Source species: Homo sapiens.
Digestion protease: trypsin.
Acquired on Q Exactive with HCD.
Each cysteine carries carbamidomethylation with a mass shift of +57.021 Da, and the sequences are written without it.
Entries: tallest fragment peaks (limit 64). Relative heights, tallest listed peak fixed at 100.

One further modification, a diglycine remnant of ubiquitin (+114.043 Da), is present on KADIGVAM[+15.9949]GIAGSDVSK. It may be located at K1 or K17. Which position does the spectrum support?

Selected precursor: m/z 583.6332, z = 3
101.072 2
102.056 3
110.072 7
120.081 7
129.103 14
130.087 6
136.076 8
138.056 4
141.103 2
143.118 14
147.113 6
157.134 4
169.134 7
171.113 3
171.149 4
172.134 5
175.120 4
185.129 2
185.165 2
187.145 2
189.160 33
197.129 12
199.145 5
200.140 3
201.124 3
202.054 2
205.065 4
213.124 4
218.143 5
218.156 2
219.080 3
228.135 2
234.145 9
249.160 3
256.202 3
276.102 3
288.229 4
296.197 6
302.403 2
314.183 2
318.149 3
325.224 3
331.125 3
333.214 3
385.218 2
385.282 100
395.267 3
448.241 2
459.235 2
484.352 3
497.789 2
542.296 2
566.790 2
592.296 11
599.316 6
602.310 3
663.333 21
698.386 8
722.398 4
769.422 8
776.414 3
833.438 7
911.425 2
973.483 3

y2 at 234.145, y6 at 592.296 and y7 at 663.333 can be explained by K1 but not by K17. Assigned site K1: K[+114.0429]ADIGVAM[+15.9949]GIAGSDVSK.

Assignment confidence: high, 99%
Fragment assignments: 147.113 [y1]; 234.145 [y2]; 333.214 [y3]; 448.241 [y4]; 592.296 [y6]; 663.333 [y7]; 776.414 [y8]; 833.438 [y9]; 314.183 [b2]; 542.296 [b4]; 599.316 [b5]; 698.386 [b6]; 769.422 [b7]; 385.218 [b7 2+]; 973.483 [b9]; 129.103 [y1-H2O]; 130.087 [y1-NH3]; 566.790 [y12-H2O 2+]; 228.135 [internal-GVA]; 276.102 [internal-AM[+15.9949]G]; 318.149 [internal-VAM[+15.9949]]; 331.125 [internal-AGSD]